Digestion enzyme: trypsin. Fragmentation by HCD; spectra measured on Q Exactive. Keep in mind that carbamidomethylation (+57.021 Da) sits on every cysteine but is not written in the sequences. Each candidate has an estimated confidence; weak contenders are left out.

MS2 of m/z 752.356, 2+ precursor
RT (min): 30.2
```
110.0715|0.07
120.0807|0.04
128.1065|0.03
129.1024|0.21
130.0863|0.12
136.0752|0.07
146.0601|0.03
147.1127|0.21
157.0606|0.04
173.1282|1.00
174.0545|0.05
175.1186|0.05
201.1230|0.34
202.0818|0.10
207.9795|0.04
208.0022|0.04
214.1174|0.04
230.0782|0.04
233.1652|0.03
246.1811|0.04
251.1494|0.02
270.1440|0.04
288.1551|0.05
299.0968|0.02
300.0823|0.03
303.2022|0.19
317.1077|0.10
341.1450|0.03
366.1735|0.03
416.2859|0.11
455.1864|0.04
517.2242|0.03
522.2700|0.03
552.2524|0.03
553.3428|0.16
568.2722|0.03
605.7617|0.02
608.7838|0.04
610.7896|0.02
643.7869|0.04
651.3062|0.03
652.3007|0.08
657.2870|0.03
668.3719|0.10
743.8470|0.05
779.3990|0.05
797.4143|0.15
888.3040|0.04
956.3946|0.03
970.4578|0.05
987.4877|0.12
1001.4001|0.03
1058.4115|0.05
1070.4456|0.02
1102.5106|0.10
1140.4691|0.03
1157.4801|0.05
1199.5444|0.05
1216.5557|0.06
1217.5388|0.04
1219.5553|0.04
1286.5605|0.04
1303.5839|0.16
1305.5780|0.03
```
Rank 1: SLSNDW[+3.9949]EDHLGVK - 90%
Mods: oxidation to kynurenine on W6; Elemental formula: C64H98N18O24; Calculated mass: 1502.7001 Da; Explained intensity: 77%; Cleavages seen: 11 of 12; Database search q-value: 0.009
Peak annotations: 110.07 H immonium | 129.10 y1-H2O | 130.09 y1-NH3 | 147.11 y1 | 173.13 a2 | 201.12 b2 | 202.08 int(SN) | 230.08 int(ND) | 246.18 y2 | 251.15 int(HL) | 270.14 b3-H2O | 288.16 b3 | 299.10 int(SND-H2O) | 303.20 y3 | 317.11 int(SND) | 366.17 int(DHL) | 416.29 y4 | 517.22 b5 | 553.34 y5 | 608.78 y10²⁺ | 643.79 y11-NH3²⁺ | 652.30 y11²⁺ | 668.37 y6 | 743.85 precursor-NH3²⁺ | 779.40 y7-H2O | 797.41 y7 | 970.46 y8-NH3 | 987.49 y8 | 1102.51 y9 | 1216.56 y10 | 1286.56 y11-NH3 | 1303.58 y11